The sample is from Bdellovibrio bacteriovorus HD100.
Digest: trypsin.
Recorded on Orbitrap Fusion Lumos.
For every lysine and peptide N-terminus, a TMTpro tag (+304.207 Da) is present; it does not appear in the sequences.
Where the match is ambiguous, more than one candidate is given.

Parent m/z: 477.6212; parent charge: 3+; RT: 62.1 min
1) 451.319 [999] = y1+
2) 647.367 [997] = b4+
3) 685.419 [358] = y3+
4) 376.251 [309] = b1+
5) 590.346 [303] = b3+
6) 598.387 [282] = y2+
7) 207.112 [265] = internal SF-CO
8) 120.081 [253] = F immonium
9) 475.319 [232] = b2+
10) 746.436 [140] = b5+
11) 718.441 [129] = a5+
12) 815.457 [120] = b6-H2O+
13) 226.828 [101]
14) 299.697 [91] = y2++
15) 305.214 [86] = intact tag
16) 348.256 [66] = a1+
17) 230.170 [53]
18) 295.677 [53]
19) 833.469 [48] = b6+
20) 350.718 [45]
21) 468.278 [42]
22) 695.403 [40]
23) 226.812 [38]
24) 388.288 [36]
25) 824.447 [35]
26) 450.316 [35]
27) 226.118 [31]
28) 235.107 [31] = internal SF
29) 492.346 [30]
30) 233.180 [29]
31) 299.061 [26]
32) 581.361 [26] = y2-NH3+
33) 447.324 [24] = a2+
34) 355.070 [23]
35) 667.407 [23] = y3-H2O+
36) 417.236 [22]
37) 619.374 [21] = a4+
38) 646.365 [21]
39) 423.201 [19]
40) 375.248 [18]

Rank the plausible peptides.
AVDGVSFK 0.99

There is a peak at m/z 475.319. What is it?
The signal at m/z 475.319 corresponds to b2+, namely the first 2 residues (AV), charge 1+.